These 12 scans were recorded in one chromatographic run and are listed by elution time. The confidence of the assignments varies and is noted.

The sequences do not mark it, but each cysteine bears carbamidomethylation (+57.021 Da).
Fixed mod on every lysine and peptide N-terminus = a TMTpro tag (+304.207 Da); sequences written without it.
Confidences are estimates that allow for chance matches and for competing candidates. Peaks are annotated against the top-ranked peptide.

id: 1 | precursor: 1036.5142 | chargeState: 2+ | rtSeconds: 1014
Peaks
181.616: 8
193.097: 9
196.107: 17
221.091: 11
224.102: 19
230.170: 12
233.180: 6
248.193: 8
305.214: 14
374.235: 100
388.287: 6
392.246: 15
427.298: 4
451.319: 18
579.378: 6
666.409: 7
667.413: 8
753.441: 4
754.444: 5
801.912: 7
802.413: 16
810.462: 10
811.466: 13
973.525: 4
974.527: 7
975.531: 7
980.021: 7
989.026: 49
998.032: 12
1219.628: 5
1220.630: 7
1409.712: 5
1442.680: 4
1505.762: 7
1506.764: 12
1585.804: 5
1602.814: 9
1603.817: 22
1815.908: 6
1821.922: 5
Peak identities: 451.319 = y(1); 579.378 = y(2); 666.409 = y(3); 753.441 = y(4); 810.462 = y(5); 973.525 = y(6); 392.246 = b(1); 305.214 = tag ion
Likeliest peptide: SPPS(ph)TGSTYGSSQK
Certainty: outside chance
Lower-ranked matches: S(ph)PPSTGSTYGSSQK (outside chance); SPPST(ph)GSTYGSSQK (outside chance); SPPSTGS(ph)TYGSSQK (outside chance)
Positional isomers that this scan does not fully resolve.

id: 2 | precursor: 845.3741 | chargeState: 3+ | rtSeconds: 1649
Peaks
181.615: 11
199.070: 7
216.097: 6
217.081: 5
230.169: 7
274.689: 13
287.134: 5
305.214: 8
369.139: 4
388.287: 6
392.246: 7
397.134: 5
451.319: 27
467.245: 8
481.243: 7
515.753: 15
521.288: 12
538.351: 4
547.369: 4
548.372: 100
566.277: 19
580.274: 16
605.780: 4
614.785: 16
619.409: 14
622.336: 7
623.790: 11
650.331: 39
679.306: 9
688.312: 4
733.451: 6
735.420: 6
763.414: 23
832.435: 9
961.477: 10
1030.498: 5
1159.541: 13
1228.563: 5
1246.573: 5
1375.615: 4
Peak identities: 451.319 = y(1); 548.372 = y(2); 274.689 = y(2)++; 619.409 = y(3); 733.451 = y(4); 392.246 = b(1); 521.288 = b(2); 650.331 = b(3); 763.414 = b(4); 832.435 = b(5)-H3PO4; 961.477 = b(6)-H3PO4; 622.336 = a(3); 735.420 = a(4); 199.070 = internal ES-H2O; 216.097 = internal TN; 217.081 = internal ES; 287.134 = internal TNA; 305.214 = tag ion
Likeliest peptide: SEEIS(ph)ESES(ph)EETNAPK
Certainty: uncertain
Lower-ranked matches: SEEIS(ph)ES(ph)ESEETNAPK (outside chance); SEEIS(ph)ESESEET(ph)NAPK (outside chance)
Positional isomers that this scan does not fully resolve.

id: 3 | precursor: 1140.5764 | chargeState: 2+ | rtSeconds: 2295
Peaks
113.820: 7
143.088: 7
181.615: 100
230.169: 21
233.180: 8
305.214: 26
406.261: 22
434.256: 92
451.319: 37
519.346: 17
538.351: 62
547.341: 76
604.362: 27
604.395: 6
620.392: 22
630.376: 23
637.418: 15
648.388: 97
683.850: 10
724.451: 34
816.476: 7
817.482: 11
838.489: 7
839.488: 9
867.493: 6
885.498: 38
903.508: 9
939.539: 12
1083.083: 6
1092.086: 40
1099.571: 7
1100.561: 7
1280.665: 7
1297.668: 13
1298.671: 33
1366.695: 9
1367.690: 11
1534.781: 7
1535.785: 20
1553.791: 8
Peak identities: 451.319 = y(1); 538.351 = y(2); 637.418 = y(3); 724.451 = y(4); 838.489 = y(5); 939.539 = y(6); 1099.571 = y(7); 1297.668 = y(9); 434.256 = b(1); 547.341 = b(2); 648.388 = b(3); 816.476 = b(5); 1366.695 = y(10)-H3PO4; 683.850 = y(10)-H3PO4++; 1534.781 = y(12)-H3PO4; 630.376 = b(3)-H2O; 885.498 = b(6)-H3PO4; 406.261 = a(1); 519.346 = a(2); 620.392 = a(3); 305.214 = tag ion; 1367.690 = y(10)-H3PO4 iso1
Likeliest peptide: ELTPAS(ph)PTCTNSVSK
Certainty: secure
Lower-ranked matches: n/a

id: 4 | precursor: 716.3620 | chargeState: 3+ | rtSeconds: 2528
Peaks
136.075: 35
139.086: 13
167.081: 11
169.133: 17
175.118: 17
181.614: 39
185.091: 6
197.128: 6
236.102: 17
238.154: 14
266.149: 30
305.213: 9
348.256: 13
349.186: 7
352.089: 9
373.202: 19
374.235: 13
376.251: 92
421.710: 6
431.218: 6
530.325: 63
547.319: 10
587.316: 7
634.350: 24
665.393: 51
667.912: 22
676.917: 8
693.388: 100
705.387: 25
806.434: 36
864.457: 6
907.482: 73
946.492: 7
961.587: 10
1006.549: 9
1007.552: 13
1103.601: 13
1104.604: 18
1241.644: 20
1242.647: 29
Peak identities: 175.118 = y(1); 547.319 = y(5); 634.350 = y(6); 705.387 = y(7); 806.434 = y(8); 907.482 = y(9); 1006.549 = y(10); 1103.601 = y(11); 376.251 = b(1); 530.325 = b(3); 693.388 = b(4); 946.492 = b(7)-H3PO4; 348.256 = a(1); 665.393 = a(4); 167.081 = internal PS-H2O; 169.133 = internal PV-CO; 185.091 = internal PS; 197.128 = internal PV; 352.089 = internal PSS(ph); 136.075 = immonium Y; 305.213 = tag ion
Likeliest peptide: APGYPSS(ph)PVTTASGTTLR
Certainty: favoured
Lower-ranked matches: APGYPS(ph)SPVTTASGTTLR (outside chance)
Positional isomers that this scan does not fully resolve.

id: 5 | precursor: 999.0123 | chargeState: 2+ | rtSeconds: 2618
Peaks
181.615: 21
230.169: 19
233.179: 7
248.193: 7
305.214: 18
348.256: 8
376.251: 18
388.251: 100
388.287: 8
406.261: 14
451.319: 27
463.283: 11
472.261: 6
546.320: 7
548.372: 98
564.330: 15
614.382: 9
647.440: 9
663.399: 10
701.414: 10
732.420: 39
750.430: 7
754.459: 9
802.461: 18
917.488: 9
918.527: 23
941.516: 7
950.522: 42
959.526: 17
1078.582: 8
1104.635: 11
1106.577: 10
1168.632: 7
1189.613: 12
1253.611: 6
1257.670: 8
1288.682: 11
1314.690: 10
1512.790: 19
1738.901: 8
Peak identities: 451.319 = y(1); 614.382 = y(2); 701.414 = y(3); 802.461 = y(4); 917.488 = y(5); 406.261 = b(1); 305.214 = tag ion
Likeliest peptide: TPT(ph)GPELDTSYK
Certainty: favoured
Lower-ranked matches: T(ph)PTGPELDTSYK (outside chance)
Positional isomers that this scan does not fully resolve.

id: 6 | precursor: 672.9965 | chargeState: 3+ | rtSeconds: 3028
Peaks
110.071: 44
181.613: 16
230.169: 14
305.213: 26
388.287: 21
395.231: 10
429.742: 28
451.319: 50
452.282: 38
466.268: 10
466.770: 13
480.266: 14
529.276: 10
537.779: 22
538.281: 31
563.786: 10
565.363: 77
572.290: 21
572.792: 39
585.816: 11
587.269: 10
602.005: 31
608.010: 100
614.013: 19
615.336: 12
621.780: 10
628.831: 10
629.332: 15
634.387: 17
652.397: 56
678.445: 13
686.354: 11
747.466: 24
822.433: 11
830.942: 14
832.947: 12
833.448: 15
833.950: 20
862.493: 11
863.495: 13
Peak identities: 451.319 = y(1); 678.445 = y(3); 452.282 = b(1); 565.363 = b(2); 652.397 = b(3); 395.231 = b(4)++; 747.466 = y(4)-H3PO4; 862.493 = y(5)-H3PO4; 634.387 = b(3)-H2O; 429.742 = b(5)-H3PO4++; 480.266 = b(6)-H3PO4++; 537.779 = b(7)-H3PO4++; 110.071 = immonium H; 305.213 = tag ion
Likeliest peptide: FLSHS(ph)TDS(ph)LNK
Certainty: probable
Lower-ranked matches: n/a

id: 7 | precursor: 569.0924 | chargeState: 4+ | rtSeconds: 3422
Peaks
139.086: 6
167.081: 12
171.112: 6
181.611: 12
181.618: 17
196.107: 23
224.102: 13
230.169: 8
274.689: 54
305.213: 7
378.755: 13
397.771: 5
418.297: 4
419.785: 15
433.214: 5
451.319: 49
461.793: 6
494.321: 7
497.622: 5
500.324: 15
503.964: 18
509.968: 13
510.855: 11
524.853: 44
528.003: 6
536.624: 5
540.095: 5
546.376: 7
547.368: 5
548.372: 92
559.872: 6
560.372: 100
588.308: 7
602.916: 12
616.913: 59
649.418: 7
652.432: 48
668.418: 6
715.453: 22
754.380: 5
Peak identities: 451.319 = y(1); 548.372 = y(2); 274.689 = y(2)++; 649.418 = y(3); 419.785 = b(2)++; 524.853 = b(4)++; 560.372 = b(5)++; 616.913 = b(6)++; 652.432 = b(7)++; 715.453 = b(9)-H3PO4++; 305.213 = tag ion
Likeliest peptide: KTPLALAGS(ph)PTPK
Certainty: secure
Lower-ranked matches: n/a

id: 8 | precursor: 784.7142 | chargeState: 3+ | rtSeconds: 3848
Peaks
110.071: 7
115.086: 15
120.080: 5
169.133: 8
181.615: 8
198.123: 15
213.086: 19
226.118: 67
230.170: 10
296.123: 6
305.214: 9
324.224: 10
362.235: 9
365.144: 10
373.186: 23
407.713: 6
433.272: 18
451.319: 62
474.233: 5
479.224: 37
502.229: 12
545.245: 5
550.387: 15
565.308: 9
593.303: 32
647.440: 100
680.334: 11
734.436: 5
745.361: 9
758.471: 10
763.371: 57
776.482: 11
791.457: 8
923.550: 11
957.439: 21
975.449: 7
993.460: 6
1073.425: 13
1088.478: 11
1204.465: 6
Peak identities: 451.319 = y(1); 550.387 = y(2); 647.440 = y(3); 324.224 = y(3)++; 776.482 = y(4); 923.550 = y(5); 362.235 = b(1); 433.272 = b(2); 593.303 = b(3); 680.334 = b(4); 1073.425 = b(7); 1204.465 = b(8); 758.471 = y(4)-H2O; 763.371 = b(5)-H3PO4; 975.449 = b(7)-H3PO4; 565.308 = a(3); 198.123 = internal PQ-CO; 213.086 = internal PD; 226.118 = internal PQ; 373.186 = internal PQF; 502.229 = internal PQFE; 120.080 = immonium F; 305.214 = tag ion
Likeliest peptide: GACST(ph)PDMPQFEPVK
Certainty: secure
Lower-ranked matches: n/a

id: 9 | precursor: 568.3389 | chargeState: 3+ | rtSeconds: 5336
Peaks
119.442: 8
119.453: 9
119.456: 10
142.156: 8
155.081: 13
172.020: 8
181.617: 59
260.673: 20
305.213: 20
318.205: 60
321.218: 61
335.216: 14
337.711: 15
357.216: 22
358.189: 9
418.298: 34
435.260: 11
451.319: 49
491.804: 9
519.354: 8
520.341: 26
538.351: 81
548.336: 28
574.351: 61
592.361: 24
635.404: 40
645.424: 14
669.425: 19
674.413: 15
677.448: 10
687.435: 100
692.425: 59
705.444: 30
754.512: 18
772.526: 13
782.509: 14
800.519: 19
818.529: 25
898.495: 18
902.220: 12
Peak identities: 451.319 = y(1); 538.351 = y(2); 635.404 = y(3); 318.205 = y(3)++; 692.425 = y(4); 418.298 = b(1); 898.495 = b(5); 520.341 = y(2)-H2O; 260.673 = y(2)-H2O++; 674.413 = y(4)-H2O; 337.711 = y(4)-H2O++; 574.351 = b(3)-H3PO4; 687.435 = b(4)-H3PO4; 800.519 = b(5)-H3PO4; 155.081 = internal GP; 305.213 = tag ion
Likeliest peptide: LSS(ph)LIIGPSK
Certainty: favoured
Lower-ranked matches: LS(ph)SLIIGPSK (outside chance)
Positional isomers that this scan does not fully resolve.

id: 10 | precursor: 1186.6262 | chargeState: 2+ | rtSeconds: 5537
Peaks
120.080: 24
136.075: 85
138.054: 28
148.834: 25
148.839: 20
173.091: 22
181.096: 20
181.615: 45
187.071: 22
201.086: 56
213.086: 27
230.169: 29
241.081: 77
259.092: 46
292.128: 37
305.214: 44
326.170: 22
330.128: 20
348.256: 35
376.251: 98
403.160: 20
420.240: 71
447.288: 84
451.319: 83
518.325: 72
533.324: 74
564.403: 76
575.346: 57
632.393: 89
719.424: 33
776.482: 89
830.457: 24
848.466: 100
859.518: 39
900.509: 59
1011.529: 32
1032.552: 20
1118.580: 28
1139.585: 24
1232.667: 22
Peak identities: 451.319 = y(1); 564.403 = y(2); 776.482 = y(4); 376.251 = b(1); 447.288 = b(2); 518.325 = b(3); 575.346 = b(4); 900.509 = b(7); 1118.580 = b(9); 859.518 = y(5)-H3PO4; 348.256 = a(1); 326.170 = internal PLD; 305.214 = tag ion
Likeliest peptide: AAAGPLDMSLPST(ph)PDIK
Certainty: favoured
Lower-ranked matches: AAAGPLDMSLPS(ph)TPDIK (outside chance)
Positional isomers that this scan does not fully resolve.

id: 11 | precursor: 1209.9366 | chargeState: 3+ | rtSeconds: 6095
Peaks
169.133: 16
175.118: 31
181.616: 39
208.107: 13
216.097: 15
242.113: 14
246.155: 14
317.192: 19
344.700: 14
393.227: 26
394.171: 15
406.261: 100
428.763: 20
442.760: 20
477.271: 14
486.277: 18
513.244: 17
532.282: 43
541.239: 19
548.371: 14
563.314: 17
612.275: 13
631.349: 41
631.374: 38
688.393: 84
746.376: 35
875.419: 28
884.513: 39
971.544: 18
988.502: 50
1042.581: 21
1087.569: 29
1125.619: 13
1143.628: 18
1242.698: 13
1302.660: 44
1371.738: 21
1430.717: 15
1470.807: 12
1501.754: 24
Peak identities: 175.118 = y(1); 246.155 = y(2); 317.192 = y(3); 532.282 = y(5); 631.349 = y(6); 746.376 = y(7); 875.419 = y(8); 988.502 = y(9); 1087.569 = y(10); 1302.660 = y(12); 1430.717 = y(13); 1501.754 = y(14); 406.261 = b(1); 631.374 = b(3); 688.393 = b(4); 884.513 = b(6); 971.544 = b(7); 1042.581 = b(8); 1143.628 = b(9); 1242.698 = b(10); 1371.738 = b(11); 1470.807 = b(12); 1125.619 = b(9)-H2O; 216.097 = internal QS
Likeliest peptide: TPQGPVSATVEVSS(ph)PTGFAQSQVLEDVSQAAR
Certainty: favoured
Lower-ranked matches: TPQGPVSATVEVS(ph)SPTGFAQSQVLEDVSQAAR (outside chance); TPQGPVSATVEVSSPT(ph)GFAQSQVLEDVSQAAR (outside chance)
Positional isomers that this scan does not fully resolve.

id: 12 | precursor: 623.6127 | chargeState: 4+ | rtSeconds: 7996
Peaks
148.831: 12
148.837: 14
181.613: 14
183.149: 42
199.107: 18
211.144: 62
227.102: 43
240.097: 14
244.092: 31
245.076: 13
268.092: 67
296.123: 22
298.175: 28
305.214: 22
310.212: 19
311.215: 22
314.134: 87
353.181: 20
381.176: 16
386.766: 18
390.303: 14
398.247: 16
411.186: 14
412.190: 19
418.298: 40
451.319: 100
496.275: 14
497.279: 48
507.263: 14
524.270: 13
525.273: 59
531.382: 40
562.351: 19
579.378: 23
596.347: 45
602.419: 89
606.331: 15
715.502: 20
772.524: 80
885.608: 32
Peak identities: 451.319 = y(1); 579.378 = y(2); 418.298 = b(1); 531.382 = b(2); 602.419 = b(3); 715.502 = b(4); 772.524 = b(5); 885.608 = b(6); 562.351 = y(2)-NH3; 390.303 = a(1); 244.092 = internal GDA; 305.214 = tag ion
Likeliest peptide: ILAIGLINEALDEGDAQK
Certainty: probable
Lower-ranked matches: n/a

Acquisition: Species: Homo sapiens. Sample conditions: strain: RPE1; material: cells; tmt mix: wild type and Cdh1 mutant, barasertib and untreated. Digestion of the proteins employed trypsin. Precursors were fragmented using HCD; instrument: Orbitrap Eclipse.